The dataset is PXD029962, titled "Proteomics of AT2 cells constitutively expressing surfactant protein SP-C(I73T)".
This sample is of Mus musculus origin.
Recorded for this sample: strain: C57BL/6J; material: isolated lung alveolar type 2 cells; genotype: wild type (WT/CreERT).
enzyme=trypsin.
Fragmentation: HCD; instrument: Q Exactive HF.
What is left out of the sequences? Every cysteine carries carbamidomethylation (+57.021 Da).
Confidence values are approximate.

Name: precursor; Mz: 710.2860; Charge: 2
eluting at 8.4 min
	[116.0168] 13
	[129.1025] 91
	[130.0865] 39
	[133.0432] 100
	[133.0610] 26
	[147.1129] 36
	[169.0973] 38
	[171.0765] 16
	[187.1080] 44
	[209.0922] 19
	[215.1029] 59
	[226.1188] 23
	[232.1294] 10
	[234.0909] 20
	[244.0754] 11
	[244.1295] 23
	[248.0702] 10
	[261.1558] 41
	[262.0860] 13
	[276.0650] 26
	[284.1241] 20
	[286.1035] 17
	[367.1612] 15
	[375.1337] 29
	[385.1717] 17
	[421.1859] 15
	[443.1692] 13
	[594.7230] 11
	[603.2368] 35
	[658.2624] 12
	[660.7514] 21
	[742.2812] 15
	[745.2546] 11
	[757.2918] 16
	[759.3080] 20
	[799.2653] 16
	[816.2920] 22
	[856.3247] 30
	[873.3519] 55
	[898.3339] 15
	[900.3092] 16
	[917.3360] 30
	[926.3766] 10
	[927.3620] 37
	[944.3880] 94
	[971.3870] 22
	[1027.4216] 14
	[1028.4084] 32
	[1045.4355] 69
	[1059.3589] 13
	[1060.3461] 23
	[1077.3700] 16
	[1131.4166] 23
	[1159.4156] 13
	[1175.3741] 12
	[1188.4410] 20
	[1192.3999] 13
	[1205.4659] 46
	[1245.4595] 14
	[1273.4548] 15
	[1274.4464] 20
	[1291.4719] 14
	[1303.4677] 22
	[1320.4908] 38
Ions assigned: no ion series assigned
Sequence: no confident match
Neutral mass: 1418.557 Da